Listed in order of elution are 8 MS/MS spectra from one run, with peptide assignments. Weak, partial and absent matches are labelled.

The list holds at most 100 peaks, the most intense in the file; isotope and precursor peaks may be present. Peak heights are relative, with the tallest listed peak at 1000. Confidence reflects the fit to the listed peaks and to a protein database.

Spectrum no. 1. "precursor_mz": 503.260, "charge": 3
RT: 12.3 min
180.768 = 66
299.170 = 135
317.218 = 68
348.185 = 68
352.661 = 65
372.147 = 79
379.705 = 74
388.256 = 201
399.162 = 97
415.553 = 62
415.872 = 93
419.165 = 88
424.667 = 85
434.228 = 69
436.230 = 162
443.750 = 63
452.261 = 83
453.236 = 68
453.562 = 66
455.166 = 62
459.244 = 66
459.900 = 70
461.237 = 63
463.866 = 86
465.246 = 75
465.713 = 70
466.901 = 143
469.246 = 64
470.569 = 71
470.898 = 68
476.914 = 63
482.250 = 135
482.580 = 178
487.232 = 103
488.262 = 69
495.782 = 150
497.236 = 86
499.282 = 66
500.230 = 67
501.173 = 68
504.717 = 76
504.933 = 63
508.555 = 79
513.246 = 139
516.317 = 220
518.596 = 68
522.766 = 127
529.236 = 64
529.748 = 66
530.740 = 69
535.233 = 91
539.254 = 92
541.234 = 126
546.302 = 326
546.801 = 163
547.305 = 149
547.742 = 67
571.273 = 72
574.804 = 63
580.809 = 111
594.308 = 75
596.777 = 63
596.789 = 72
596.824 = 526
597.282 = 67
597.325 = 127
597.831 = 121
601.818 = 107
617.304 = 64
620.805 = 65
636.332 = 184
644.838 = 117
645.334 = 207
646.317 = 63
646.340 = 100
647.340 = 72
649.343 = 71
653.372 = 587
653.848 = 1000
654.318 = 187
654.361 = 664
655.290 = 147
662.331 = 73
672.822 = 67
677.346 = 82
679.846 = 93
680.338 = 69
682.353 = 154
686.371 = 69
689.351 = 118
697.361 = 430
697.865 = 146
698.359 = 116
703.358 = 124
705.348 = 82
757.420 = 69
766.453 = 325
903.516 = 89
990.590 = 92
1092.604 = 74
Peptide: no peptide assigned

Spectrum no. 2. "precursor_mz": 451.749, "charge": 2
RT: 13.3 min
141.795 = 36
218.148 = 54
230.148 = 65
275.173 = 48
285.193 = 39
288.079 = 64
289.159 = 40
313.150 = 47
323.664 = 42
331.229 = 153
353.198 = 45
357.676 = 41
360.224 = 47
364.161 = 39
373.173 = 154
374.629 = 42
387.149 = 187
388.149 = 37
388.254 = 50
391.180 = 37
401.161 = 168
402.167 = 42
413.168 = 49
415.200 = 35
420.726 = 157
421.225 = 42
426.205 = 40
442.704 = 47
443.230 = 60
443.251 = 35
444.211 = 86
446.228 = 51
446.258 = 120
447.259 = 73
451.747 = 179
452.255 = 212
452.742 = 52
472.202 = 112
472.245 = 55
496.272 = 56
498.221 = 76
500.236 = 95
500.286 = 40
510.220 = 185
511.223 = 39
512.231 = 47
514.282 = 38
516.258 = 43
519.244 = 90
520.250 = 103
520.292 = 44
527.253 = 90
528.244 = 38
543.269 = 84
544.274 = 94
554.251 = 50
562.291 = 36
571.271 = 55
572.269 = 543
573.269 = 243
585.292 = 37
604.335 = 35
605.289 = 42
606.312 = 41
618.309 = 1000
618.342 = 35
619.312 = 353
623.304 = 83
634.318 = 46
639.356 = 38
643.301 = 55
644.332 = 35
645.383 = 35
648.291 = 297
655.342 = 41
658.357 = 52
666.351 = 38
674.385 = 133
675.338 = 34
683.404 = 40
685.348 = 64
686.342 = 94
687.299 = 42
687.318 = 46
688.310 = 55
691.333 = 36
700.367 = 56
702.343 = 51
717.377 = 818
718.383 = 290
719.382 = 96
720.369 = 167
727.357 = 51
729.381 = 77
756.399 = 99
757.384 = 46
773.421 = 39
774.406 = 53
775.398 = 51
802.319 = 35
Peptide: [+57.0215]-KVGDDIAK
Confidence: 0.60
Could also be: K[+57.0215]VGDDIAK, probability 0.15
Localization is not certain.
Fragment assignments (best match): 218.148 y2, 285.193 b2, 331.229 y3, 387.149 internal-VGDD, 388.149 internal-VGDD 13C, 443.230 precursor-NH3²⁺, 446.258 y4, 447.259 y4 13C, 451.747 precursor²⁺, 543.269 y5-H2O, 544.274 a5, 554.251 b5-H2O, 572.269 b5, 573.269 b5 13C, 618.309 y6, 619.312 y6 13C, 685.348 b6, 717.377 y7, 718.383 y7 13C, 719.382 y7 13C2, 756.399 b7

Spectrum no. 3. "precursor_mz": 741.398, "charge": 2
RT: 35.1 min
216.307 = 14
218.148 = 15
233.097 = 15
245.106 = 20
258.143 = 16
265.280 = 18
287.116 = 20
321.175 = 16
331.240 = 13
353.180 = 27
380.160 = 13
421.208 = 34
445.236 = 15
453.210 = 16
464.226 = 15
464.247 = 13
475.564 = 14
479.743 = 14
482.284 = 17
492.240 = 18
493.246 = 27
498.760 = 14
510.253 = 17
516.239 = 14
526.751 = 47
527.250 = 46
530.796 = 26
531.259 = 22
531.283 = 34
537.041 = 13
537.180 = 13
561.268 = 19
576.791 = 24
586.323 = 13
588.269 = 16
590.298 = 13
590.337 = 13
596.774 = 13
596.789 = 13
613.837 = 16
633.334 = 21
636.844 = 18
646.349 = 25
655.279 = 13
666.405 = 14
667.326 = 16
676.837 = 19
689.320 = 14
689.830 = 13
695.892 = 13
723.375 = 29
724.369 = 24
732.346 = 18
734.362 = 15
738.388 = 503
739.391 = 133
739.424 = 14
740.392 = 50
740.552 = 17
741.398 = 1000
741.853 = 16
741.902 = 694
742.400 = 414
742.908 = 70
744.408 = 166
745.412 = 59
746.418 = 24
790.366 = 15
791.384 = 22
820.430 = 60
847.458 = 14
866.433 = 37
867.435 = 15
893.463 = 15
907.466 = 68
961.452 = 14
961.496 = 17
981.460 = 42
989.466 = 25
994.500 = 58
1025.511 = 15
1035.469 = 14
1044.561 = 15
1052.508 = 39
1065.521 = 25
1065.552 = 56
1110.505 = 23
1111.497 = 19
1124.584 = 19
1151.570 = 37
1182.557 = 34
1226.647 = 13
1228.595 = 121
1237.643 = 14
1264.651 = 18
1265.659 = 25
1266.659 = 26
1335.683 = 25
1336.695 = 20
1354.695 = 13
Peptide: [+57.0215]-RPGAALDPGC[+57.0215]VLAK
Confidence: 0.30
Could also be: RPGAALD[+57.0215]PGC[+57.0215]VLAK, probability 0.05
Localization is not certain.
Fragment assignments (best match): 218.148 y2, 331.240 y3, 421.208 y8-H2O²⁺, 493.246 b5-NH3, 526.751 b10²⁺, 527.250 b10²⁺ 13C, 586.323 y12²⁺, 590.337 y5, 738.388 b7, 739.391 b7 13C, 740.392 b7 13C2, 741.398 precursor²⁺, 741.902 precursor²⁺ 13C, 742.400 precursor²⁺ 13C2, 742.908 precursor²⁺ 13C3, 744.408 y7, 745.412 y7 13C, 746.418 y7 13C2, 1035.469 b10-NH3, 1052.508 b10, 1151.570 b11, 1264.651 b12, 1265.659 b12 13C, 1266.659 b12 13C2, 1335.683 b13, 1336.695 b13 13C

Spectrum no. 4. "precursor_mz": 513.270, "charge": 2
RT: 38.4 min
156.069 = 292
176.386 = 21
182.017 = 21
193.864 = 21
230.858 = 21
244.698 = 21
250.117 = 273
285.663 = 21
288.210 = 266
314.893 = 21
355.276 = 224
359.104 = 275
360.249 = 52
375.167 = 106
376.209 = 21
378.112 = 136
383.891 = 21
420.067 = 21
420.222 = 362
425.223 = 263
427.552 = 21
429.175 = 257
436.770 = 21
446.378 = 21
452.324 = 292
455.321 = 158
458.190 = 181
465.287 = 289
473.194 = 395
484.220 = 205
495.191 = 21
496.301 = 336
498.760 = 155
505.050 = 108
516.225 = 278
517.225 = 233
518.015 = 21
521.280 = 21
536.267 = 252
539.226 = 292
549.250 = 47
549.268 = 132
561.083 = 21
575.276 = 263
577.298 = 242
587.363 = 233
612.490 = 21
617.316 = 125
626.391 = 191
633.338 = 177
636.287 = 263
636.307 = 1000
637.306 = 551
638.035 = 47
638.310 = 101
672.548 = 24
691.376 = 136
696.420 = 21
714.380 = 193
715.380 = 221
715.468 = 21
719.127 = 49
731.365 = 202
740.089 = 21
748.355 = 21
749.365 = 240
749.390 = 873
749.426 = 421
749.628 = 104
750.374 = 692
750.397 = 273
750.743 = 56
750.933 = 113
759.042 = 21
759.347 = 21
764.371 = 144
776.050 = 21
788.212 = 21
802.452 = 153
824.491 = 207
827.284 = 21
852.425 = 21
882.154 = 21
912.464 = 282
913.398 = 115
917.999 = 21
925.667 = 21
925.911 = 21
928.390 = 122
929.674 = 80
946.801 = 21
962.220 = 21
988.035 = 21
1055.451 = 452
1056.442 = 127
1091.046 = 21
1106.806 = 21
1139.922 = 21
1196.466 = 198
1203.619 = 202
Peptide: LYISEC[+57.0215]LK
Confidence: 0.99
Modified residues: carbamidomethylation on C6
Chemical formula: C46H76N10O14S
Intensity explained: 23%
Cleavages seen: 5 of 7
Organism: Homo sapiens
Specificity: one end was not made by the enzyme
Fragment assignments: 420.222 y3, 549.268 y4, 636.307 y5, 637.306 y5 13C, 638.310 y5 13C2, 731.365 y6-H2O, 749.390 y6, 912.464 y7

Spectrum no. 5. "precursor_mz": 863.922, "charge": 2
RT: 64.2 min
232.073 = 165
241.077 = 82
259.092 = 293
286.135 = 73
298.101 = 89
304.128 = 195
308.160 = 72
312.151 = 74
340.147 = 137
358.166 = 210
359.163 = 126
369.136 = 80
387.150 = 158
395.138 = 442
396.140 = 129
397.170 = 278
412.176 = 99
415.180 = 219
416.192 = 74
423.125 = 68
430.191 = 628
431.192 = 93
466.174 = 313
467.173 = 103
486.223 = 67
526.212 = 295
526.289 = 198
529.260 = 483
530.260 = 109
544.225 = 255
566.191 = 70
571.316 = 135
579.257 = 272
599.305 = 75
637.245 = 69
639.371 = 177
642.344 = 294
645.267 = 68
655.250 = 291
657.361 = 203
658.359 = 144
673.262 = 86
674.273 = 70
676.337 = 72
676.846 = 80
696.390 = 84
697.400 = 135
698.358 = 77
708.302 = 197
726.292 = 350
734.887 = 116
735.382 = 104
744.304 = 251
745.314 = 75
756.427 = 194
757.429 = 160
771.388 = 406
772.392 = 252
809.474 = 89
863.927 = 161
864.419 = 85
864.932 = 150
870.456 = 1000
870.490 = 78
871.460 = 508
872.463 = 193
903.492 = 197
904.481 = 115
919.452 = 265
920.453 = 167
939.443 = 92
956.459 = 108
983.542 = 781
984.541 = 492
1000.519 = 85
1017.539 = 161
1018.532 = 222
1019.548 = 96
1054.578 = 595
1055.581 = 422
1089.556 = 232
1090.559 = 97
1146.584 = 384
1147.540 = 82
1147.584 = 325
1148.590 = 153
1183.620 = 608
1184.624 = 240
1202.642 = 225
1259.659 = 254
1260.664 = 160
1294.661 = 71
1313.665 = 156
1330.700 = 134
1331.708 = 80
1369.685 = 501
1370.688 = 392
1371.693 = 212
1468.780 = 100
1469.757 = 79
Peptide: EEVGEEAIVELVEN[-17.0265]GK
Confidence: 0.70
Fragment assignments: 241.077 b2-H2O, 259.092 b2, 340.147 b3-H2O, 358.166 b3, 387.150 internal-GEEA, 397.170 b4-H2O, 412.176 y4-H2O, 415.180 b4, 430.191 y4, 431.192 y4 13C, 526.212 b5-H2O, 529.260 y5, 530.260 y5 13C, 544.225 b5, 642.344 y6, 655.250 b6-H2O, 673.262 b6, 676.337 y13-H2O²⁺, 726.292 b7-H2O, 734.887 y14²⁺, 744.304 b7, 745.314 b7 13C, 771.388 y7, 772.392 y7 13C, 863.927 precursor²⁺, 870.456 y8, 871.460 y8 13C, 872.463 y8 13C2, 956.459 b9, 983.542 y9, 984.541 y9 13C, 1054.578 y10, 1055.581 y10 13C, 1183.620 y11, 1184.624 y11 13C, 1294.661 y12-H2O, 1369.685 y13, 1370.688 y13 13C, 1371.693 y13 13C2

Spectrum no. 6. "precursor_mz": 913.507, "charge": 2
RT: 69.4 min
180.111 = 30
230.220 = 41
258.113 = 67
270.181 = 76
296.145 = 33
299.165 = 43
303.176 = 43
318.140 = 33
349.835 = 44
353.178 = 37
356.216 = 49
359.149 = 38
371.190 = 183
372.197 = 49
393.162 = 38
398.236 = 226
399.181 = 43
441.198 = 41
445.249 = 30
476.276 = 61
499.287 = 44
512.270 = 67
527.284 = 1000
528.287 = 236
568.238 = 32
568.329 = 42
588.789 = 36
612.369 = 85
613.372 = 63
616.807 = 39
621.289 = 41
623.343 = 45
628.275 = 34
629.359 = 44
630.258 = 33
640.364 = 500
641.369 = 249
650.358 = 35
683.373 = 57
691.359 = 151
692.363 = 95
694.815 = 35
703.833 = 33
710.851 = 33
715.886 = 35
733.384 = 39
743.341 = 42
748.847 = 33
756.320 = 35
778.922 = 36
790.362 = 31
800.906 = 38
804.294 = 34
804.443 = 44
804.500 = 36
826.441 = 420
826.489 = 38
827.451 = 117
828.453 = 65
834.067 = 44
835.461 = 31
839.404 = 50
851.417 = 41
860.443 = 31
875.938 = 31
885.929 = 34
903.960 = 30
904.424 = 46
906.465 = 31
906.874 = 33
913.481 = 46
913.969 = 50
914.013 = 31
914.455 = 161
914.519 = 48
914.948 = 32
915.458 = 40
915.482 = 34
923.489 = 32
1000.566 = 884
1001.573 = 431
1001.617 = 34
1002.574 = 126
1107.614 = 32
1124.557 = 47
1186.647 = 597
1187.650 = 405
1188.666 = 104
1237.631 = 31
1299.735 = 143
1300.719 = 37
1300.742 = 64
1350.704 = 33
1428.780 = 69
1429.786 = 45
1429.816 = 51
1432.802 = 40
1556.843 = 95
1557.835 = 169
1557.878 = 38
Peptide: [+57.0215]-VIQEIWPVLSETLNK
Confidence: 0.90
Modified residues: carbamidomethylation on the N-terminus
Chemical formula: C84H136N20O25
Intensity explained: 71%
Cleavages seen: 9 of 14
Organism: Homo sapiens
Fragment assignments: 270.181 b2, 353.178 internal-IQE-H2O, 371.190 internal-IQE, 372.197 internal-IQE 13C, 398.236 b3, 499.287 a4, 527.284 b4, 528.287 b4 13C, 612.369 a5, 613.372 a5 13C, 623.343 b5-NH3, 640.364 b5, 641.369 b5 13C, 650.358 y11²⁺, 691.359 y6, 692.363 y6 13C, 778.922 y13²⁺, 804.443 y7, 826.441 b6, 827.451 b6 13C, 828.453 b6 13C2, 835.461 y14²⁺, 906.465 b7-NH3, 923.489 b7, 1000.566 y9, 1001.573 y9 13C, 1002.574 y9 13C2, 1186.647 y10, 1187.650 y10 13C, 1299.735 y11, 1300.742 y11 13C, 1428.780 y12, 1429.786 y12 13C, 1556.843 y13, 1557.835 y13 13C

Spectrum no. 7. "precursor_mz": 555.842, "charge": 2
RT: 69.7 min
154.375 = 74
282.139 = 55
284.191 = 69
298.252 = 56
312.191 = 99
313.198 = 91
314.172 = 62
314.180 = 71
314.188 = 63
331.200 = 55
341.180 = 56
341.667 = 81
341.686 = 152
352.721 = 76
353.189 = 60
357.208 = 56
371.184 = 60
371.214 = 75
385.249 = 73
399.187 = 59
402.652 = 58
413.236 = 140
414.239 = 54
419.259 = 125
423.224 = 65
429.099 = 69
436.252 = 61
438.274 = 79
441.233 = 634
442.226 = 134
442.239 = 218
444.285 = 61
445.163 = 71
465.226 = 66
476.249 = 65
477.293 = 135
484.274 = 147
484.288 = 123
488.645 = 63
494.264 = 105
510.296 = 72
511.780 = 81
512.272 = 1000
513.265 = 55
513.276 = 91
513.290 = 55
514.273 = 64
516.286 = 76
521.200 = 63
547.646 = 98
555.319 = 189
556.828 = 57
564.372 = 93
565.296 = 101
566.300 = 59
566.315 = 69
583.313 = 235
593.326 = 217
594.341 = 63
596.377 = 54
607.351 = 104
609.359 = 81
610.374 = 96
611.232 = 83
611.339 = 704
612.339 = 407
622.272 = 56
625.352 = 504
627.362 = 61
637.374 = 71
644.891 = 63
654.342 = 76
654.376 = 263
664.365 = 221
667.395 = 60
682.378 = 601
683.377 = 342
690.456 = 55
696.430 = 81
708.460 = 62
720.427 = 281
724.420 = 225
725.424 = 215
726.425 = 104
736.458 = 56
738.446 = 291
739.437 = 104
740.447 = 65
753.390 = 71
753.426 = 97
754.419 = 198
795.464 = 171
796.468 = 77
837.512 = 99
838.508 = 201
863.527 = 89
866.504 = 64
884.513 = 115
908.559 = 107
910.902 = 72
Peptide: ILPTLEAVAAL
Confidence: 0.70
Fragment assignments: 444.285 y5, 720.427 b7-H2O, 738.446 b7, 837.512 b8, 866.504 y9-H2O, 884.513 y9, 908.559 b9

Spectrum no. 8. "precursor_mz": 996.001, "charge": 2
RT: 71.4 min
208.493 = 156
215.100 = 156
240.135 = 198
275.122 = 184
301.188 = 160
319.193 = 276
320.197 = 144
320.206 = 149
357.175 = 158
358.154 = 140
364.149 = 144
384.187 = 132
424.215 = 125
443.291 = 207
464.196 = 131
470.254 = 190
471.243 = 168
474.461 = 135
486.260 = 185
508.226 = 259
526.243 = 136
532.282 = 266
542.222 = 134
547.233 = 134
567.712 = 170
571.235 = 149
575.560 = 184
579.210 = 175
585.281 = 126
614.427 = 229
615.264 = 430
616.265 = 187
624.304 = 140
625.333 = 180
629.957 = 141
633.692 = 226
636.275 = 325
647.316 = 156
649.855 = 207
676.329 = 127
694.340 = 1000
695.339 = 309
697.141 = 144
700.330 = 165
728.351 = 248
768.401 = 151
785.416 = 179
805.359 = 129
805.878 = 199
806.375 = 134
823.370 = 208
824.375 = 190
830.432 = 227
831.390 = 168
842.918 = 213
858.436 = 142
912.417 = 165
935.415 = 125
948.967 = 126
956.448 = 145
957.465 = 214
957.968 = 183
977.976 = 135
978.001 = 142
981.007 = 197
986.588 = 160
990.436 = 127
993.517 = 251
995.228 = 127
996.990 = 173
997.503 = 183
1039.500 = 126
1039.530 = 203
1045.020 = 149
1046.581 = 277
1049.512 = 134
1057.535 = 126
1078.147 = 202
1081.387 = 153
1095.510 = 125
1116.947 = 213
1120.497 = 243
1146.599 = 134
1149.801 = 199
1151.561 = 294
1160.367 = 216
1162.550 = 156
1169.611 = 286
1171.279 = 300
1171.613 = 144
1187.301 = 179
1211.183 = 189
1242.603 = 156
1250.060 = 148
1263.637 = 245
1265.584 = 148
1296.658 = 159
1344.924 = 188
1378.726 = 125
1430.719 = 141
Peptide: NELEEILDVIEPSEFSK
Confidence: 0.65
Fragment assignments: 357.175 b3, 615.264 b5, 616.265 b5 13C, 676.329 y6-H2O, 694.340 y6, 695.339 y6 13C, 728.351 b6, 805.359 y7-H2O, 823.370 y7, 824.375 y7 13C, 956.448 b8, 1151.561 b10-NH3, 1263.637 y11

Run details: Species: Homo sapiens. The enzyme used for digestion was trypsin.